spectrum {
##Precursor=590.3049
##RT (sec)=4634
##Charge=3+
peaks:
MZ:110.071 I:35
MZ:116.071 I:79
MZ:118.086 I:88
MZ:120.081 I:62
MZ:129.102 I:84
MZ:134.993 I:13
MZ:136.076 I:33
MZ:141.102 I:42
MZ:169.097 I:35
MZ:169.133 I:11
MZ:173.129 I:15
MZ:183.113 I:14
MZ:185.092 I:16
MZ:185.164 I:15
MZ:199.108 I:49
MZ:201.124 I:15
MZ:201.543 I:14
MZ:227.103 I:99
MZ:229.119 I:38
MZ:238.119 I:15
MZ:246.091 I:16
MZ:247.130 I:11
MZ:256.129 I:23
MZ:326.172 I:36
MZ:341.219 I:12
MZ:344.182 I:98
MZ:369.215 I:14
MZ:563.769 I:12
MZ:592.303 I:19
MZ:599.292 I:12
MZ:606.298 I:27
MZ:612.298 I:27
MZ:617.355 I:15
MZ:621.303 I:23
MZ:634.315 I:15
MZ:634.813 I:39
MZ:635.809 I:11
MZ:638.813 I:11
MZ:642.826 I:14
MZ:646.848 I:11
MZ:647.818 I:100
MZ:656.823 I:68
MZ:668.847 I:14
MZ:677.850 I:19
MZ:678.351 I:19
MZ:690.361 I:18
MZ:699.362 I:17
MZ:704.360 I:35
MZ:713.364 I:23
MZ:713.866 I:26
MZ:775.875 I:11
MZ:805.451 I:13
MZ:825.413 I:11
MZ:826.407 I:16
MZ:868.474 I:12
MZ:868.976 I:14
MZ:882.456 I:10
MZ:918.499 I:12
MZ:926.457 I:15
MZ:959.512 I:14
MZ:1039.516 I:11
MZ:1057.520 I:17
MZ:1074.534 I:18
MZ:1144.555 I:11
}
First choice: APSIMKSLMDHTIPEV (secure, 99%)
Modified residues: none; Formula: C77H129N19O24S2; Precursor error: +1.7 ppm; Share of listed intensity explained: 56%; Cleavages seen: 10 of 15; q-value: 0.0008; Organism: Homo sapiens; Precursor neutral mass: 1767.893 Da; Order not fixed by the main ion series: A1-P2, M5-M9
What each peak is:
ion	m/z
b12-H2O^2	647.818
int. PE	227.103
y3	344.182
y1	118.086
b12^2	656.823
int. PE-CO	199.108
a2	141.102
y2-H2O	229.119
y3-H2O	326.172
imm(H)	110.071
b2	169.097
b13-H2O^2	704.360
b11^2	606.298
b13^2 iso1	713.866
b3	256.129
b13^2	713.364
b10	1074.534
int. PS	185.092
b15^2	826.407
int. SI-CO	173.129
b3-H2O	238.119
int. SI	201.124
b4	369.215
int. SI-H2O	183.113
b9	959.512
a4	341.219
y2	247.130

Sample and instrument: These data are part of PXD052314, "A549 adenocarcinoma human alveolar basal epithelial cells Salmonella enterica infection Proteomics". Species in the dataset: Escherichia coli and Homo sapiens. Conditions of this sample: strain: A549; material: cells. Protease treatment was omitted before the peptides were measured. Instrument: Orbitrap Exploris 480; fragmentation: HCD.